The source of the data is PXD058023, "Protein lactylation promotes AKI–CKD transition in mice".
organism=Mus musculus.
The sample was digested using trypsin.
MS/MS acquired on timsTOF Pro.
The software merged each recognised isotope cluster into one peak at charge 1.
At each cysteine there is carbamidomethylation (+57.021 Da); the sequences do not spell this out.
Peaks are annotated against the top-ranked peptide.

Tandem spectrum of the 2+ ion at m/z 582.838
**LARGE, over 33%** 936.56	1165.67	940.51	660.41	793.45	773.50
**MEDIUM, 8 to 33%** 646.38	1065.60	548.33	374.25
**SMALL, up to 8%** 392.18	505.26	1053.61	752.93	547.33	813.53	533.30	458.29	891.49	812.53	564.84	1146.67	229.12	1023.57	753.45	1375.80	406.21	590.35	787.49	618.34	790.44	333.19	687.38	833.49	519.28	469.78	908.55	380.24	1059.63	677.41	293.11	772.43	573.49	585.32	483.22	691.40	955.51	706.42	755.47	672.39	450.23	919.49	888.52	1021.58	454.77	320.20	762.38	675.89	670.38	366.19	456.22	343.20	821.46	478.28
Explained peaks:
* 333.19 = y(2) +WK
* 547.33 = y(3) +K(hib)
* 660.41 = y(4) +L
* 773.50 = y(5) +L
* 936.56 = y(6) +Y
* 1065.60 = y(7) +E
* 533.30 = y(7)(2+)
* 229.12 = b(2) +VE
* 392.18 = b(3) +Y
* 505.26 = b(4) +L
* 618.34 = b(5) +L
* 590.35 = a(5)
* 293.11 = int(EY)
* 519.28 = int(EYLL)
Proposed peptides:
#1 VEYLLK(hib)WK (80%)
#2 VEYLLKWK(hib) (10%)
The fragments leave the site open.